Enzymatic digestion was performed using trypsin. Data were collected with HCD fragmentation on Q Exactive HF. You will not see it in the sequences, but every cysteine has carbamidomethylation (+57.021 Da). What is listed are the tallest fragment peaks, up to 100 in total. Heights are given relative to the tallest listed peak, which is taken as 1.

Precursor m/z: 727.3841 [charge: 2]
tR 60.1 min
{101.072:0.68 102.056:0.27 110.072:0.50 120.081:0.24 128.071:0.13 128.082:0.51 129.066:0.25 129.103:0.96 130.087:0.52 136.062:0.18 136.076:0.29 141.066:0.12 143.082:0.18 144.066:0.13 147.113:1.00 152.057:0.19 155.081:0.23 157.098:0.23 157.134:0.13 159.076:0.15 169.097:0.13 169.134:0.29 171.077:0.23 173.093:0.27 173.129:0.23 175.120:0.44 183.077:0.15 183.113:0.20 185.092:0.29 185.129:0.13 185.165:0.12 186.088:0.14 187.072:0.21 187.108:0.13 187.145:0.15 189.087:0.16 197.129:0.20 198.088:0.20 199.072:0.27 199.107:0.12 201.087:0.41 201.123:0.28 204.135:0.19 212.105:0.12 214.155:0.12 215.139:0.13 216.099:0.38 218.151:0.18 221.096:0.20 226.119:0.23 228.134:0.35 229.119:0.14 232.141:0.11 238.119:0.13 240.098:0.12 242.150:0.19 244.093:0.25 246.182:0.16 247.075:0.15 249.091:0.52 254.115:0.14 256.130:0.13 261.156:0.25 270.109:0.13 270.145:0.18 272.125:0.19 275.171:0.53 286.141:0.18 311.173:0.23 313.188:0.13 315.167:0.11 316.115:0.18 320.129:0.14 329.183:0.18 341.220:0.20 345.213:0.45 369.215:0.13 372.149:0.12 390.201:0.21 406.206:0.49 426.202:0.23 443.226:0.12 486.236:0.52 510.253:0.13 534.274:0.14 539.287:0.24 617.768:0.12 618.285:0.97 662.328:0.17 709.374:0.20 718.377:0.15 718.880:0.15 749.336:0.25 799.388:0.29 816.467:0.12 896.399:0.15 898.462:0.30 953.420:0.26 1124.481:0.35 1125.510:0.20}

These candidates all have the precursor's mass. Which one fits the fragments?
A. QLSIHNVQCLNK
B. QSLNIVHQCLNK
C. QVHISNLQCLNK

B, which is QSLNIVHQCLNK. The number of matched b and y ions is 6 for A, 9 for B and 5 for C.

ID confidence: 0.99
Assignments:
101.072 a1
110.072 immonium H
129.103 y1-H2O
130.087 y1-NH3
147.113 y1
198.088 b2-H2O
199.072 b2-NH3
216.099 b2
261.156 y2
311.173 b3-H2O
315.167 internal-SLN
329.183 b3
341.220 internal-LNI
426.202 b4-NH3
443.226 b4
534.274 y4
539.287 b5-NH3
662.328 y5
718.377 precursor-H2O++
718.880 precursor-NH3++
799.388 y6
898.462 y7